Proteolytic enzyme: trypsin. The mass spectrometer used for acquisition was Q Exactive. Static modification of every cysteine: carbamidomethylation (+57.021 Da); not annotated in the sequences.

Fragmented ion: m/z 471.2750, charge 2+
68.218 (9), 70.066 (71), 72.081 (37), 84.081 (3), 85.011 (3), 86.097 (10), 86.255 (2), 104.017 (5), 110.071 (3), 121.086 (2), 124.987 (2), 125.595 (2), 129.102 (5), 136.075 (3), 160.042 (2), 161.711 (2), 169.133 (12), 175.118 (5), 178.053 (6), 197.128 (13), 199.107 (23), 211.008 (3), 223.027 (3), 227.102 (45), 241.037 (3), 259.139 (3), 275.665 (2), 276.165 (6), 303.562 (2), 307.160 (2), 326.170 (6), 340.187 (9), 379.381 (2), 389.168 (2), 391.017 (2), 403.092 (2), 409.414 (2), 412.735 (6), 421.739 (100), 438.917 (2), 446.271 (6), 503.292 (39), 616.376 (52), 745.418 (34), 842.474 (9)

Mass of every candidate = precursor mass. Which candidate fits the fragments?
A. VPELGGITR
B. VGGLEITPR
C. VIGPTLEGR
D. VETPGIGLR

A, that is, VPELGGITR. b and y ions matched: 10 for A, 3 for B, 3 for C and 3 for D.

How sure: firm
Labelled peaks: 175.118 [y1], 276.165 [y2], 446.271 [y4], 503.292 [y5], 616.376 [y6], 745.418 [y7], 842.474 [y8], 421.739 [y8++], 197.128 [b2], 326.170 [b3], 259.139 [y2-NH3], 412.735 [y8-H2O++], 169.133 [a2], 199.107 [internal PE-CO], 227.102 [internal PE], 340.187 [internal PEL], 70.066 [immonium P], 72.081 [immonium V], 86.097 [immonium L/I]